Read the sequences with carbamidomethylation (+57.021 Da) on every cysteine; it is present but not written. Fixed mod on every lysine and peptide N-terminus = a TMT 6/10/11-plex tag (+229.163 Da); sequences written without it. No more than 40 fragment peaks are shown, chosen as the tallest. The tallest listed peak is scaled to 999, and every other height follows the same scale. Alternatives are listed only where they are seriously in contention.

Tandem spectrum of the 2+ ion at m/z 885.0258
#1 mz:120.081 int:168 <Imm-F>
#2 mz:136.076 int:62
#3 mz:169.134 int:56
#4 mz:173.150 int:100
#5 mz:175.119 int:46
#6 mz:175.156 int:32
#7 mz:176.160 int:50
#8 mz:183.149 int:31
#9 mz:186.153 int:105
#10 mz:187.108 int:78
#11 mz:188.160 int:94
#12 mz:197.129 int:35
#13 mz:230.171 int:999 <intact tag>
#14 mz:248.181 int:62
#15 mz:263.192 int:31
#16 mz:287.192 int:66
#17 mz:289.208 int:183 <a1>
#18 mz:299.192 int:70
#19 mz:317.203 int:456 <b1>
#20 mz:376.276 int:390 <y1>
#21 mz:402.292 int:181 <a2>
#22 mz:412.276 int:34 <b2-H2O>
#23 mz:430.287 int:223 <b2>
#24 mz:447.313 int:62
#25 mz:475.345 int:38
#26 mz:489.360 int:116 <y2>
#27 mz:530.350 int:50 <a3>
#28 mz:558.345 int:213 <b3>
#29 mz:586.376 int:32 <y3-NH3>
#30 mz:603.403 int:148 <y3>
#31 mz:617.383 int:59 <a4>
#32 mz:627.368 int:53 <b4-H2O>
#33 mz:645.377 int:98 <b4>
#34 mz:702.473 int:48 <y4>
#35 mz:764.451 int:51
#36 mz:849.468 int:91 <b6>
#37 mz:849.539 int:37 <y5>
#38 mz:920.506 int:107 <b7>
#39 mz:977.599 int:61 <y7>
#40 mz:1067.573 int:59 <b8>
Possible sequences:
1) SIQSFGAFVNLK [99%]
Elemental formula: C77[13C]8H135N17[15N]2O21; Monoisotopic mass: 1768.0289 Da; Explained intensity: 78%; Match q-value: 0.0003; Source protein: S1 motif domain-containing protein (EMIHUDRAFT_436544, R1C2D2); Position in protein: 188-199; Organism: Emiliania huxleyi; Measured neutral mass: 1768.037 Da; Order not fixed by the main ion series: none

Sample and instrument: Species sampled: Emiliania huxleyi. For digestion, trypsin was used. Spectra were acquired by HCD fragmentation; the instrument was Q Exactive HF.